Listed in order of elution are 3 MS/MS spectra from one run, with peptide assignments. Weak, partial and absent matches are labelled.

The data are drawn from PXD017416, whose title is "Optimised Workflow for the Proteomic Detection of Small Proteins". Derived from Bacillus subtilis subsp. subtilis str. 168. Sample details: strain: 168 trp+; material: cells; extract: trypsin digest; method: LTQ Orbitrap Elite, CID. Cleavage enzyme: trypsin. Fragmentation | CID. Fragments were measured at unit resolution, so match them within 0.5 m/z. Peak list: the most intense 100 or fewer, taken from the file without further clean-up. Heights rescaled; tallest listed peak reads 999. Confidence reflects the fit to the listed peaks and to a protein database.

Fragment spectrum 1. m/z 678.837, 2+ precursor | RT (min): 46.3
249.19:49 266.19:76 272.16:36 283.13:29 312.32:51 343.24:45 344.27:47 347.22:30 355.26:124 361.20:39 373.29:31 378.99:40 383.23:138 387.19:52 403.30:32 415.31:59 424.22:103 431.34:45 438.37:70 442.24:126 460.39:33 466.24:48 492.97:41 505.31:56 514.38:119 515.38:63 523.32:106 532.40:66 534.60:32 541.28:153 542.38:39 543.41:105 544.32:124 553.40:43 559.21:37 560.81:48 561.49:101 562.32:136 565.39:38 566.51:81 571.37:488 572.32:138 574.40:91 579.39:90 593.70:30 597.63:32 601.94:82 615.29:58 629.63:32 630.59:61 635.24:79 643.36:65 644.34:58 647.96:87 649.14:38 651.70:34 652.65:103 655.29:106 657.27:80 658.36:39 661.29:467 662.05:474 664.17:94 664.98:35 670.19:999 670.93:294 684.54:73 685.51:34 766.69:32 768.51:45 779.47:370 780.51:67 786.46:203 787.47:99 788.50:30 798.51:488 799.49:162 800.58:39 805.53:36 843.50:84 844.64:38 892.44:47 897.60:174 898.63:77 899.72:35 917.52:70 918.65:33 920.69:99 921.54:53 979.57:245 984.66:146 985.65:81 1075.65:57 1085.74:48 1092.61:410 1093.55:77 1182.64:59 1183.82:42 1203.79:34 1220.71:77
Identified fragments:
y2: 312.32
y3: 383.23
y4: 514.38
y5: 571.37
y6: 684.54
y7: 798.51
y8: 897.60
y9: 984.66
y10: 1085.74
y10²⁺: 543.41
b3: 272.16
b4: 373.29
b5: 460.39
b8: 786.46
b9: 843.50
b12: 1182.64
y5-H2O: 553.40
b4-H2O: 355.26
b5-H2O: 442.24
b6-H2O: 541.28
b8-H2O: 768.51
p-H2O²⁺: 670.19
b6-H2O+i: 542.38
y5+i: 572.32
y6+i: 685.51
b8+i: 787.47
y7+i: 799.49
b9+i: 844.64
y8+i: 898.63
y9+i: 985.65
b12+i: 1183.82
Proposed peptides:
- [Delta:H(2)C(2)]-SGTTSVNIGMAHR	tentative, 60%
- something else	tentative, 40%

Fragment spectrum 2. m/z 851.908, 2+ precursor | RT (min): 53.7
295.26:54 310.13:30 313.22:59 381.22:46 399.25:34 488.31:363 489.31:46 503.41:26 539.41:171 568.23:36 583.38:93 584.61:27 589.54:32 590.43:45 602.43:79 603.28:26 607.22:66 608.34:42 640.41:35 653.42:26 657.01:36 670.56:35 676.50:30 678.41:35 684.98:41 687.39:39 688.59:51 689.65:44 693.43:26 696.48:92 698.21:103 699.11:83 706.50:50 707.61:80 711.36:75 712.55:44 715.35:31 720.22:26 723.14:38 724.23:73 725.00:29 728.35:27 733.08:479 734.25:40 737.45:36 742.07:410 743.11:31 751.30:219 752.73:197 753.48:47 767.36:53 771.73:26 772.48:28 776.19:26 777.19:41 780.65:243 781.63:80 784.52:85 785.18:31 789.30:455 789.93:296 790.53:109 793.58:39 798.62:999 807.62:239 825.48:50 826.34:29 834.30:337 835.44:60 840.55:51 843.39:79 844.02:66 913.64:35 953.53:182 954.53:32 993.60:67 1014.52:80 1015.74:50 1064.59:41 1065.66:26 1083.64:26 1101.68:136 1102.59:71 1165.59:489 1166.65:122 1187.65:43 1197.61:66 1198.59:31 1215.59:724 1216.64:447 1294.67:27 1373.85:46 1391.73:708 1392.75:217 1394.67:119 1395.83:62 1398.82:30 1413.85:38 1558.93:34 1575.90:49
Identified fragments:
y5: 488.31
b9: 913.64
b12: 1215.59
b14: 1413.85
y8-H2O: 772.48
b12-H2O: 1197.61
b13-H2O: 1294.67
a5: 503.41
y15-H2O²⁺ or b15-H2O²⁺: 742.07
y15²⁺ or b15²⁺: 751.30
b16²⁺ or y16-H2O²⁺: 807.62
y10 or b10: 1014.52
y11 or b11: 1101.68
y5+i: 489.31
b12+i: 1216.64
Proposed peptides:
- AMTNLASHSTSNPTSIA	firm, 98%
Modifications: none
Stretches of unproven order: A1-S9, T10-N12, P13-T14, S15-A17

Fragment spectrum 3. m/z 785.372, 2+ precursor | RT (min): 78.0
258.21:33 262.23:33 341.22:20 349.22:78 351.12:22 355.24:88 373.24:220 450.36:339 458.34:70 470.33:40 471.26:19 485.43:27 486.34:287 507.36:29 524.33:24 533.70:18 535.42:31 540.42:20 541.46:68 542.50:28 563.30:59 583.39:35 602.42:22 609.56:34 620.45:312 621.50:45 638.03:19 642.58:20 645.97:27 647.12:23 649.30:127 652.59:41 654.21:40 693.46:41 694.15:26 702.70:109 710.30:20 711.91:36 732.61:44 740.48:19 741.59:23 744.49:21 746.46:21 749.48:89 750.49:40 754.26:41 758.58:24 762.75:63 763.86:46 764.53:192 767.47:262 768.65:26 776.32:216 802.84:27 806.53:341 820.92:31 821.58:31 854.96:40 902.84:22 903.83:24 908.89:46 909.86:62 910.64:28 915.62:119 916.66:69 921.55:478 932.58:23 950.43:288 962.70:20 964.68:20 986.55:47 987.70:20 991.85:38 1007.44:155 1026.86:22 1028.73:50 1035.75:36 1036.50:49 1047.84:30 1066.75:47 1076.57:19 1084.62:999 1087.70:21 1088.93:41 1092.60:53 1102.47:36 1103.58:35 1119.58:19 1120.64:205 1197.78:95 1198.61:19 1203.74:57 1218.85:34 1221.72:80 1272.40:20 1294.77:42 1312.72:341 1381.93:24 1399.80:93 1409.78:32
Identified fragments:
y2: 262.23
y3: 349.22
y4: 450.36
y6: 620.45
y7: 749.48
y8: 806.53
y9: 921.55
y10: 1084.62
y11: 1197.78
y12: 1312.72
y13: 1399.80
b2: 258.21
b3: 373.24
b4: 486.34
b5: 649.30
b6: 764.53
b7: 821.58
b8: 950.43
b9: 1007.44
b10: 1120.64
b11: 1221.72
y6-H2O: 602.42
y12-H2O: 1294.77
b3-H2O: 355.24
b6-H2O: 746.46
b8-H2O: 932.58
b11-H2O: 1203.74
a4: 458.34
a10: 1092.60
p-H2O²⁺: 776.32
y7+i: 750.49
y11+i: 1198.61
Proposed peptides:
- [Carbamidomethyl]-ISDIYDGEGITSSR	good, 90%
Modifications: carbamidomethylation on the N-terminus
Stretches of unproven order: S13-R14